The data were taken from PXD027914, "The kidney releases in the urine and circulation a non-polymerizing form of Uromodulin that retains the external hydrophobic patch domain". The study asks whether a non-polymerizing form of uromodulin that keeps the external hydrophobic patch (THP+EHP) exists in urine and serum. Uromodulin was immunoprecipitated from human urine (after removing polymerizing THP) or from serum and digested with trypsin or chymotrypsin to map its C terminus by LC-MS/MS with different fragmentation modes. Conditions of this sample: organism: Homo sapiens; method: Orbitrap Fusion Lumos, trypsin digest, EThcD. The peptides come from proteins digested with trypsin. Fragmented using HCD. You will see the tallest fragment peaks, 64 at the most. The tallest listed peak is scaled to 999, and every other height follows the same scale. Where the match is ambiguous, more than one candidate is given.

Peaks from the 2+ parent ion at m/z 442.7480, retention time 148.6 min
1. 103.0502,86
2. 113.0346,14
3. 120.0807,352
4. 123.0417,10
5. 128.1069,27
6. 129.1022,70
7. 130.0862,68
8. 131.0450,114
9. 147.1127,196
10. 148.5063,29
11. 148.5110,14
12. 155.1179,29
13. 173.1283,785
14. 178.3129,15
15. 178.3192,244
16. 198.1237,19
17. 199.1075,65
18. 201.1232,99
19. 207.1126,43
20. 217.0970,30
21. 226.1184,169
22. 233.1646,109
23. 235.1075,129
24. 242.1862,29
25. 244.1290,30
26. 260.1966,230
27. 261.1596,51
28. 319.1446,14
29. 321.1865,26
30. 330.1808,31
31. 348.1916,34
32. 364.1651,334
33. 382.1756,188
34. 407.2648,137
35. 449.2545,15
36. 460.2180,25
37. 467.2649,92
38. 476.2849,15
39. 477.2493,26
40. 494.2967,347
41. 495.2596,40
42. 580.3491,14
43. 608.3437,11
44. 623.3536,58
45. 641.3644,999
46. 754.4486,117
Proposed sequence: [+43.0058]-SIFSFIK (0.55); [+43.0058]-SLFSFIK (0.30)
Measured neutral mass: 883.481 Da
Assigned peaks, taking the likeliest candidate:
147.1127 y1
260.1966 y2
407.2648 y3
494.2967 y4
641.3644 y5
321.1865 y5^2+
754.4486 y6
131.0450 b1
244.1290 b2
129.1022 y1-18
130.0862 y1-17
242.1862 y2-18
476.2849 y4-18
623.3536 y5-18
226.1184 b2-18
460.2180 b4-18
103.0502 a1
207.1126 int. FS-28
217.0970 int. FS-18
233.1646 int. IF-28
235.1075 int. FS
261.1596 int. IF
330.1808 int. IFS-18
348.1916 int. IFS
364.1651 int. FSF-18
382.1756 int. FSF
495.2596 int. IFSF
120.0807 F immonium